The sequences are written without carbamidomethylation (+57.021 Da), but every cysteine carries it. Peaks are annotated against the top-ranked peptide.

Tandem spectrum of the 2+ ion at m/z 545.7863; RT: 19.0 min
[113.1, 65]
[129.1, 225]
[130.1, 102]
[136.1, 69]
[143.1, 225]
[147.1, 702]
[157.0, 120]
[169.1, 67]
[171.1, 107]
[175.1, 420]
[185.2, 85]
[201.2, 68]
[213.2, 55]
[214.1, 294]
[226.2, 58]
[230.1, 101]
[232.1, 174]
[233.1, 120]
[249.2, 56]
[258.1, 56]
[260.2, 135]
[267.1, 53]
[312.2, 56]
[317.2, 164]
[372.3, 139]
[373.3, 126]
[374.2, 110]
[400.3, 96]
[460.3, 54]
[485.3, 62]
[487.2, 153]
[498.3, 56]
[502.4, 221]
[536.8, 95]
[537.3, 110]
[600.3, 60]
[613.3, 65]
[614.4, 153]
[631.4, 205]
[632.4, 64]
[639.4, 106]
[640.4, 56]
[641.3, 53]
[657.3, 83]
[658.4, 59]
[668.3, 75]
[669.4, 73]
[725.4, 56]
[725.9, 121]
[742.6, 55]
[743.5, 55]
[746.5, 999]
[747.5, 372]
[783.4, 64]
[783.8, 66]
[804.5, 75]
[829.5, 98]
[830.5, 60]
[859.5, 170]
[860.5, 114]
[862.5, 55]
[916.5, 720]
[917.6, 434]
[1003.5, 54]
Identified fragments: 260.2 y2; 373.3 y3; 502.4 y4; 631.4 y5; 746.5 y6; 859.5 y7; 916.5 y8; 1003.5 y9; 175.1 b2; 232.1 b3; 460.3 b5; 129.1 y1-H2O; 485.3 y4-NH3; 614.4 y5-NH3; 157.0 b2-H2O; 214.1 b3-H2O; 317.2 a4; 147.1 y1 or a2; 536.8 prec-H2O++; 632.4 y5 isotope; 747.5 y6 isotope; 860.5 y7 isotope; 917.6 y8 isotope
Hits:
1) SSGIDEELIK (confidence 99%)
Chemical formula: C46H79N11O19; Mass error: +2.5 ppm; Explained intensity: 65%; Backbone bonds with an ion: 8 of 9; Protein: Signal recognition particle 54 kDa protein (srp54, A9A214); Position in protein: 19-28; Order not fixed by the main ion series: I9-K10

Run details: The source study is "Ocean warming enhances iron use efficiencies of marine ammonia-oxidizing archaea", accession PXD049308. Organism(s): Nitrosopumilus maritimus SCM1. Recorded for this sample: strain: SCM1; material: whole cells; medium: trace metal clean medium with 1 mM ammonia. Digest: trypsin. Spectra from Orbitrap Fusion. Fragment m/z values are accurate only to about 0.5.